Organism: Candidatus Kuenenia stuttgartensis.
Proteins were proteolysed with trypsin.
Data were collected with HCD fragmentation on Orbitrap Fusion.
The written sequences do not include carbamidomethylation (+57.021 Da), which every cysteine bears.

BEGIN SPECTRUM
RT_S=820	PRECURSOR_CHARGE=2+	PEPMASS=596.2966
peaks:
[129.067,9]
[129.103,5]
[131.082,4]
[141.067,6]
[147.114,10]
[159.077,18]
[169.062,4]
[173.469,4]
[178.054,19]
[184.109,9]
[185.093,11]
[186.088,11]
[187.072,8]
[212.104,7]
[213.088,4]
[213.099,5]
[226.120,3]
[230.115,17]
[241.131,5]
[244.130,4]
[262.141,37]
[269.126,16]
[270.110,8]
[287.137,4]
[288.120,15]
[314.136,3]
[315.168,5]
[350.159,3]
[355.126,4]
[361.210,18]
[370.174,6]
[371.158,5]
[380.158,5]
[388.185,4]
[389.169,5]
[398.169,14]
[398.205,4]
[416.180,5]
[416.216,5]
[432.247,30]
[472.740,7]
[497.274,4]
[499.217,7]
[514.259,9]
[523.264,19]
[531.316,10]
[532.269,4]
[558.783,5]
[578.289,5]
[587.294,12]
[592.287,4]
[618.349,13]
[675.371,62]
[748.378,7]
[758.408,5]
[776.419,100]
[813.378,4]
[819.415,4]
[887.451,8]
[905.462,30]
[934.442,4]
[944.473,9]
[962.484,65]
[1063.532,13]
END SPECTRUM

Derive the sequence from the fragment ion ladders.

The precursor at m/z 596.2966 with charge 2+ has a neutral mass of 1190.579 Da.

y ions read from the C-terminal end; the starting point is water plus a proton (19.018):
y1 147.114: +128.096 = K
y2 262.141: +115.027 = D
y3 361.210: +99.069 = V
y4 432.247: +71.037 = A
y5 531.316: +99.069 = V
y6 618.349: +87.033 = S
y7 675.371: +57.022 = G
y8 776.419: +101.048 = T
y9 905.462: +129.043 = E
y10 962.484: +57.022 = G
y11 1063.532: +101.048 = T
Beyond the last y ion, up to the whole peptide (MH+): 128.05 = a mass that would fit Q, or A + G

Starting from a proton (1.007), the b series reads from the N-terminus:
b? 129.067: +128.060 = a mass that would fit Q, or A + G
b? 230.115: +101.048 = T
b? 287.137: +57.022 = G
b? 416.180: +129.043 = E

Result: [gap 128.060]TGETGSVAVDK, incomplete where a mass is shown.

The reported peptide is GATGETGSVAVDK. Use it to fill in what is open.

GA weighs 128.059, for the gap of 128.060.
Peptide mass: 1190.578 Da (calculated).

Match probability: 99%
Fragment annotation: 129.07 (b2), 129.10 (y1-H2O), 131.08 (int TG-CO), 141.07 (int TG-H2O), 147.11 (y1), 159.08 (int TG), 169.06 (int GE-H2O), 187.07 (int GE), 212.10 (b3-H2O), 230.12 (b3), 244.13 (y2-H2O), 262.14 (y2), 269.13 (b4-H2O), 270.11 (int TGE-H2O), 287.14 (b4), 288.12 (int TGE), 315.17 (int GSVA), 361.21 (y3), 388.19 (a5), 389.17 (int TGET), 398.17 (b5-H2O), 416.18 (b5), 432.25 (y4), 472.74 (y10-H2O(2+)), 499.22 (b6-H2O), 523.26 (y11-H2O(2+)), 531.32 (y5), 532.27 (y11(2+)), 558.78 (y12-H2O(2+)), 587.29 (parent-H2O(2+)), 618.35 (y6), 675.37 (y7), 758.41 (y8-H2O), 776.42 (y8), 813.38 (b10-H2O), 887.45 (y9-H2O), 905.46 (y9), 944.47 (y10-H2O), 962.48 (y10), 1063.53 (y11)